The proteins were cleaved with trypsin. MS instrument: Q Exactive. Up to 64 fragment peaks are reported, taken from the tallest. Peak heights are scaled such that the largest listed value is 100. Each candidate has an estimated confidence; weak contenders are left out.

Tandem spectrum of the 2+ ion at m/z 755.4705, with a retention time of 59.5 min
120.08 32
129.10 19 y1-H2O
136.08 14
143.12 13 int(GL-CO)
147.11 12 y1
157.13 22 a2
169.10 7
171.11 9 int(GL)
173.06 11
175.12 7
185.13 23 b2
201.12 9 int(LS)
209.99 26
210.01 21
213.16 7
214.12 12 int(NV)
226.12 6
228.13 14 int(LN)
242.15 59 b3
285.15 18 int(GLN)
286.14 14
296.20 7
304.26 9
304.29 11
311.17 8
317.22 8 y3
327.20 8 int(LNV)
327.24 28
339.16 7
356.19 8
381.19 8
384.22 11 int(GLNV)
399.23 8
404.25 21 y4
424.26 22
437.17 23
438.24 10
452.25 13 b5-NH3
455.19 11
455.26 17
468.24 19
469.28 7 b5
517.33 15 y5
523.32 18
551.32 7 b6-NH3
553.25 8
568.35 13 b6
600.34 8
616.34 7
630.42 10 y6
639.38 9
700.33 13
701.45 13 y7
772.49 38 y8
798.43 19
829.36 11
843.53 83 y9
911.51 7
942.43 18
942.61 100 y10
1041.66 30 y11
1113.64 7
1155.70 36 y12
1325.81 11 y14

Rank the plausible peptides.
#1 LAGLNVVAAALLSGLK, 99%

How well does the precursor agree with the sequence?
Theoretical m/z = 755.4718, thus error = -1.7 ppm.